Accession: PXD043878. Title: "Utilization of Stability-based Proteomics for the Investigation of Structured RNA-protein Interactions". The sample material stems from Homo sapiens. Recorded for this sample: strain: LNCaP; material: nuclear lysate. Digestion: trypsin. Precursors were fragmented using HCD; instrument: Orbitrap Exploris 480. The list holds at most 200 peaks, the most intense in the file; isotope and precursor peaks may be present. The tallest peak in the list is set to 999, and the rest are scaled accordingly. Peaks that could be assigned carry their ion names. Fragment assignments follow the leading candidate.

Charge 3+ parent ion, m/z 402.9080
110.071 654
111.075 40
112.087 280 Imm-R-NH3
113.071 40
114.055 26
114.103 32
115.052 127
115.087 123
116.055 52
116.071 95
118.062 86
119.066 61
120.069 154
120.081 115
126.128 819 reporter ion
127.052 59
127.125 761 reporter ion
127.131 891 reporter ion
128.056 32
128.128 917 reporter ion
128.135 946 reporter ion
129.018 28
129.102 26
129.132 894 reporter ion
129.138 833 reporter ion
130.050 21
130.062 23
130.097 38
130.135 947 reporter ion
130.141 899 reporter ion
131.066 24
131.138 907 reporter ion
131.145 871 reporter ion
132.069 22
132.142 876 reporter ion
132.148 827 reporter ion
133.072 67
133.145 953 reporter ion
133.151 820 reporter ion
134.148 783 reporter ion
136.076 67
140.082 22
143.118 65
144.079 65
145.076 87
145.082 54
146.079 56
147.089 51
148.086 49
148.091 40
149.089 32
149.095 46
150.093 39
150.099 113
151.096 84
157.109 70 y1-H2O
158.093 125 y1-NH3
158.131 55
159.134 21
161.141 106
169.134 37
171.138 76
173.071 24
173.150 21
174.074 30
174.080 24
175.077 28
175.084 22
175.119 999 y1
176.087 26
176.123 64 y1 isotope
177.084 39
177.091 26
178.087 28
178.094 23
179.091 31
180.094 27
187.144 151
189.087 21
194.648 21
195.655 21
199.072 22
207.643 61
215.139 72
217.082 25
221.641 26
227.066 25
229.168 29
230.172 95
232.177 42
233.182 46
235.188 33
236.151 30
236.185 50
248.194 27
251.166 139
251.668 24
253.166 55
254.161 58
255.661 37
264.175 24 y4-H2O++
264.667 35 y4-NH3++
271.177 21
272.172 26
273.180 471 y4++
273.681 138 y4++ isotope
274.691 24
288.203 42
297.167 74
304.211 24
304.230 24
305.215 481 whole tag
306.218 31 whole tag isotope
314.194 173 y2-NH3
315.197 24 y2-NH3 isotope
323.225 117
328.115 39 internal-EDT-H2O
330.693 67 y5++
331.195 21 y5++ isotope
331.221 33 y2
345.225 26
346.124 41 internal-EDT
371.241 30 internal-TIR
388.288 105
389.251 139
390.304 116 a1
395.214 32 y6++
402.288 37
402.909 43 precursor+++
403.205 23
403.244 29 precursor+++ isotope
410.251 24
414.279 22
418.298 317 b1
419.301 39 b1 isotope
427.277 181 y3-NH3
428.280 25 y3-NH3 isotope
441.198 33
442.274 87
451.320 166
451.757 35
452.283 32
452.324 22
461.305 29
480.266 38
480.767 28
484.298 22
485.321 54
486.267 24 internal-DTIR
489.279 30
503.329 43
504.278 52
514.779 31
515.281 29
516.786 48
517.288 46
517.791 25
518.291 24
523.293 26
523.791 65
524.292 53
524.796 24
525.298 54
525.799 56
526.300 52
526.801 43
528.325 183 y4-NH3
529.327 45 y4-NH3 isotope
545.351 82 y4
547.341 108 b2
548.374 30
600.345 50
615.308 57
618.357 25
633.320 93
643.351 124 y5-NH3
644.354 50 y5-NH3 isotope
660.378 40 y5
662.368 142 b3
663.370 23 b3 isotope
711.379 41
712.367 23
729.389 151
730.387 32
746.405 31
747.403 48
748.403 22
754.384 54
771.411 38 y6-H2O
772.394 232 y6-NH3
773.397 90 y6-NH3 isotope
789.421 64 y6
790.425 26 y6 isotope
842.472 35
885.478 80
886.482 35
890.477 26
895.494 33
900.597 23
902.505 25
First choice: [TMTpro]-LEDTIRR
Assignment confidence: 0.45
Close rivals: [TMTpro]-IEDTLRR [0.45]
The sequence fits with Ile and with Leu.
Observed mass: 1205.702 Da